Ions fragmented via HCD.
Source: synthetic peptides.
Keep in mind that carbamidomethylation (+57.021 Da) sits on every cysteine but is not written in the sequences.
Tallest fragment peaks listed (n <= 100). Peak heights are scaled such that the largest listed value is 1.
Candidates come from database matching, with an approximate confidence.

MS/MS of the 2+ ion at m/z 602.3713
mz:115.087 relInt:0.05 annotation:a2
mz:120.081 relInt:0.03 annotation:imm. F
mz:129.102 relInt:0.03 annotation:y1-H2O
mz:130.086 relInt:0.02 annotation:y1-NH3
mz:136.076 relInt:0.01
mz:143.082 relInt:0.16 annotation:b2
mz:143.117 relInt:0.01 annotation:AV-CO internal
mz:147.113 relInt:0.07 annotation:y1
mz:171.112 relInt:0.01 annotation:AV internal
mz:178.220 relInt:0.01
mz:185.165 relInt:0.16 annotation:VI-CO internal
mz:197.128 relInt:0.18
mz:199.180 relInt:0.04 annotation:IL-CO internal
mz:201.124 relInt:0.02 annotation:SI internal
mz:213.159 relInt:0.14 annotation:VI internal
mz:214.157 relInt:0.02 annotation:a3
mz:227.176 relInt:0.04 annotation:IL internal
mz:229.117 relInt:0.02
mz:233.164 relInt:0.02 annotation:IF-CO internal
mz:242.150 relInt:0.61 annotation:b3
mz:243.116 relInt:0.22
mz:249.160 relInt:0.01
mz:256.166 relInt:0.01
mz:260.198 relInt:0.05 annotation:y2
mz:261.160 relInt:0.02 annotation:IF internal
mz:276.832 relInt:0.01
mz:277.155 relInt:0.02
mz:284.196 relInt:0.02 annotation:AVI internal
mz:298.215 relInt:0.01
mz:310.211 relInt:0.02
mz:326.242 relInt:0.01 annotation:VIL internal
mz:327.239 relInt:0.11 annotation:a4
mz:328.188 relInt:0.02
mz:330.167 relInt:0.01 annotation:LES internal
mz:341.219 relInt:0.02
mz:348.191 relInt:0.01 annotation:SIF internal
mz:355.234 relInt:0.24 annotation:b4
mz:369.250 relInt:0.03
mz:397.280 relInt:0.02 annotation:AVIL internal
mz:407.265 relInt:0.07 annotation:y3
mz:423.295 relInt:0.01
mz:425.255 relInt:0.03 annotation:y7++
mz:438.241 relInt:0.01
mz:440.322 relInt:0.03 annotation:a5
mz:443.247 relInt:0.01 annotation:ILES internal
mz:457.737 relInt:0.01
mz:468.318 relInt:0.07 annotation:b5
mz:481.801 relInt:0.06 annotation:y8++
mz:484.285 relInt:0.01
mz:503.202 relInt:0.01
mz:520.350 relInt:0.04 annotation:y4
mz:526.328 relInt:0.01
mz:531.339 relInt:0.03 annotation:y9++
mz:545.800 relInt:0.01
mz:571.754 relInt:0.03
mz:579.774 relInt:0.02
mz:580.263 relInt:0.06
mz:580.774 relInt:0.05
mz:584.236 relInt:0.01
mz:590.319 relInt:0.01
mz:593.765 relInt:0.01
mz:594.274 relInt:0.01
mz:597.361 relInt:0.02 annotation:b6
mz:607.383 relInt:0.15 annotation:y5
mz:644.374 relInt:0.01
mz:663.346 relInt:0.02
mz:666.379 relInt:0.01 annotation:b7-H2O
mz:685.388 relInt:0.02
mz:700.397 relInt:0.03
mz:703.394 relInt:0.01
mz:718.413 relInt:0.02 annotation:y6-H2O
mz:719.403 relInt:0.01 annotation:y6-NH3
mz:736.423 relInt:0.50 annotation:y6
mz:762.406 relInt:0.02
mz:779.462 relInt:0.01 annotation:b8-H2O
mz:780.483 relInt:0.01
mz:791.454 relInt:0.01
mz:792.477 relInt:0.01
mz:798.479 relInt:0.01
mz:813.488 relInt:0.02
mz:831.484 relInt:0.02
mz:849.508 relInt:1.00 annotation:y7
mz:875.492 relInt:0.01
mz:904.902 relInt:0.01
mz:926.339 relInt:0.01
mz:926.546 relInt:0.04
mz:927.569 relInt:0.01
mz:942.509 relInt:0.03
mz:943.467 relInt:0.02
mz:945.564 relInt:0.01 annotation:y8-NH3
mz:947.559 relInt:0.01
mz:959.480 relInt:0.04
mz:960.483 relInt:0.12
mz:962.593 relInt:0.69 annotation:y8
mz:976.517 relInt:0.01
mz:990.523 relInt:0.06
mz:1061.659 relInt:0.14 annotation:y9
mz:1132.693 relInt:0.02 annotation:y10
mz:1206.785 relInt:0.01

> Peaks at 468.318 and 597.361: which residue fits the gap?
The interval measures 129.043 and matches glutamate (E), residue mass 129.043.

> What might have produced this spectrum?
- AAVILESIFLK	99%

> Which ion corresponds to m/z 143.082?
Identity of m/z 143.082: b2 - the first 2 residues (AA), charge 1+.

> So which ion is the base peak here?
The signal at m/z 849.508 corresponds to y7, namely the last 7 residues (LESIFLK), charge 1+.

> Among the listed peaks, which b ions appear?
b2, b3, b4, b5 and b6.